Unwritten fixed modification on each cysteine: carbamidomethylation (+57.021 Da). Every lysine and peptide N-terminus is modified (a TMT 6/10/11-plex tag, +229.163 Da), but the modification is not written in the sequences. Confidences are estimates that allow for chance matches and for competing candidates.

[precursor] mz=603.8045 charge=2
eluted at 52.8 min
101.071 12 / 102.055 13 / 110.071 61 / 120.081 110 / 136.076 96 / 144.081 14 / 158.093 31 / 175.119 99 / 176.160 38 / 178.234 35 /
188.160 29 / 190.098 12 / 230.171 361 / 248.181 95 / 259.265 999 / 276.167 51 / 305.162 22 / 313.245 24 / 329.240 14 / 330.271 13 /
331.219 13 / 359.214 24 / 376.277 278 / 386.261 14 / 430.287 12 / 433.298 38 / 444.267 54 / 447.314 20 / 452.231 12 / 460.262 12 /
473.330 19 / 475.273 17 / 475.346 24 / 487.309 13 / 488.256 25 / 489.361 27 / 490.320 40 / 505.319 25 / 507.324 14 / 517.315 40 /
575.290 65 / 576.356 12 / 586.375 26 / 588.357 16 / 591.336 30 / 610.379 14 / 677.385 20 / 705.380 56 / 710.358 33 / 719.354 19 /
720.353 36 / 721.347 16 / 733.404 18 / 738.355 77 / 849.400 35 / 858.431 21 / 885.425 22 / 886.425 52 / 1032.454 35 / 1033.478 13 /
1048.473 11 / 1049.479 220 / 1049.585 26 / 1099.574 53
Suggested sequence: EESYFFR
Estimated confidence: almost certain, 99%
Next best: none in contention
Mods: only the fixed ones
Elemental formula: C54[13C]4H80N11[15N]O16
Theoretical neutral mass: 1205.5920 Da
Precursor mass error: +2.0 ppm
Matched intensity: 27%
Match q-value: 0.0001
Protein: Methionine--tRNA ligase (metG, P37465)
What each peak is:
175.119	y1
719.354	y5
359.214	b1
488.256	b2
575.290	b3
738.355	b4
885.425	b5
158.093	y1-NH3
305.162	y2-NH3
452.231	y3-NH3
331.219	a1
460.262	a2
710.358	a4
102.055	Imm-E
120.081	Imm-F
136.076	Imm-Y
230.171	intact tag

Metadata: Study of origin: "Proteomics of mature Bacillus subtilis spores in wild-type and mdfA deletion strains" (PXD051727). Origin (species): Bacillus subtilis PY79. Recorded for this sample: strain: PY79; material: mature spores; extract: high pH reversed-phase peptide fraction; fraction: 3. Enzyme used for proteolysis: trypsin. The measurements were made on Orbitrap Fusion.